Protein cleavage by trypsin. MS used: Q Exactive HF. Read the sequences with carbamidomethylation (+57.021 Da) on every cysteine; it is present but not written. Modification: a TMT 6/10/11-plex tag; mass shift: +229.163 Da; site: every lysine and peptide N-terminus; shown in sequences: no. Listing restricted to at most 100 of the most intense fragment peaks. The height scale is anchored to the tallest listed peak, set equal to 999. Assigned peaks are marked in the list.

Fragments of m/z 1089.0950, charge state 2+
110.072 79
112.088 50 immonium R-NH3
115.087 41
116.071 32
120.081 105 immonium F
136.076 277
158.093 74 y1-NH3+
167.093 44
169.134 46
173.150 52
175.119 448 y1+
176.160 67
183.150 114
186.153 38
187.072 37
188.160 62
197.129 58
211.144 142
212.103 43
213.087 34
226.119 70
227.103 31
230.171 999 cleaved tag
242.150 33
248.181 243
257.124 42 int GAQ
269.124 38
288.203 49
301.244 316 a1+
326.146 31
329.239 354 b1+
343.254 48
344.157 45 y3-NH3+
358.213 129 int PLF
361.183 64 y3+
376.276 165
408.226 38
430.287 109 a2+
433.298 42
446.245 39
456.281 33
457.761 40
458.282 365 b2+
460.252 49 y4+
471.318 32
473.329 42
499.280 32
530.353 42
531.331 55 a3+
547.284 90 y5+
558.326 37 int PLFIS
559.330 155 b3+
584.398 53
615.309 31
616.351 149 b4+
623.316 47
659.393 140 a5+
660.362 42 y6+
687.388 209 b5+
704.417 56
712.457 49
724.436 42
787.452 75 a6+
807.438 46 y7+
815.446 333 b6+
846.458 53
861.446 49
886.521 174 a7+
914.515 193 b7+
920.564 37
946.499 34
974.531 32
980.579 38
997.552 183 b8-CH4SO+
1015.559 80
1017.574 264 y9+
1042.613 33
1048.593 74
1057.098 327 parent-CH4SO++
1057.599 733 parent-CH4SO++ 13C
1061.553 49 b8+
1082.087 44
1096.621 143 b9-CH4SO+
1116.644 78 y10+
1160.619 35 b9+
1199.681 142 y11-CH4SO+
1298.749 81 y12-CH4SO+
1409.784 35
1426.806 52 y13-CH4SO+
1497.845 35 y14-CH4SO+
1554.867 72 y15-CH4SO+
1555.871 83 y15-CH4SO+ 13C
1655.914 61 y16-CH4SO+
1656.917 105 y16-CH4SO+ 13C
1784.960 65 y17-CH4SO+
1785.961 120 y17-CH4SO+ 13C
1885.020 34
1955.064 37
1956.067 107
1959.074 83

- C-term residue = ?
  Arginine, symbol R.

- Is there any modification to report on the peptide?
  Yes. Present: oxidation on M8.

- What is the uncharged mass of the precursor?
  Applying (m/z − 1.00728) × 2 yields 2176.175 Da.

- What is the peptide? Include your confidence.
  VETGAQVM[Oxidation]VPLFISVGER (0.99)

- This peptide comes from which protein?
  Elongation factor P (efp, Q54760), residues 154 to 171.

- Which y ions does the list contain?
  y1, y3, y4, y5, y6, y7, y9 and y10.